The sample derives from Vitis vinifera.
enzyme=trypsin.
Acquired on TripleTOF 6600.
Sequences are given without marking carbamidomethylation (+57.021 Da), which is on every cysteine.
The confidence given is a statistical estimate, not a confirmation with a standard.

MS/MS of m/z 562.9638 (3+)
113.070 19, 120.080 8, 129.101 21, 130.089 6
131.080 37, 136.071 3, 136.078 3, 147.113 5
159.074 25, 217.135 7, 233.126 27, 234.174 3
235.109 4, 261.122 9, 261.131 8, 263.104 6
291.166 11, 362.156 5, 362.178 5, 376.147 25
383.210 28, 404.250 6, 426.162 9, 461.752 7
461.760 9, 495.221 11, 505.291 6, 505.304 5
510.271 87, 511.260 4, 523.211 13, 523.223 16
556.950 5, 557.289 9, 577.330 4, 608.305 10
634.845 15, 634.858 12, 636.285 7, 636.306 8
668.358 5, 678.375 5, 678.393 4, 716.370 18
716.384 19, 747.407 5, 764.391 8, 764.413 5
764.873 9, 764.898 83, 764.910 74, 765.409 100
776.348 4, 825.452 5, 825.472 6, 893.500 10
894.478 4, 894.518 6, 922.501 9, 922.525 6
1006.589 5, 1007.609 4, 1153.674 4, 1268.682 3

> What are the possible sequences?
* GTPYDFLKPYTIGSK, probability 0.99

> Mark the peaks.
Imm-F = 120.08 | y1-H2O = 129.10 | y1-NH3 = 130.09 | a2 = 131.08 | Imm-Y = 136.08 | y1 = 147.11 | b2 = 159.07 | internal-PY-CO = 233.13 | internal-DF-CO = 235.11 | internal-PY = 261.12 | internal-DF = 263.10 | y3 = 291.17 | internal-PYD = 376.15 | y7^2+ = 383.21 | y4 = 404.25 | internal-YDF = 426.16 | b8^2+ = 461.75 | y5 = 505.30 | b9^2+ = 510.27 | internal-PYDF = 523.22 | prec-H2O^3+ = 556.95 | prec-NH3^3+ = 557.29 | y10^2+ = 577.33 | y11^2+ = 634.85 | internal-PYDFL = 636.31 | y6 = 668.36 | y12^2+ = 716.38 | y7-H2O = 747.41 | internal-PYDFLK = 764.39 | y13^2+ = 764.91 | y7 = 765.41 | b7-H2O = 776.35 | y8 = 893.50 | y8 isotope = 894.52 | y9 = 1006.59 | y9 isotope = 1007.61 | y10 = 1153.67 | y11 = 1268.68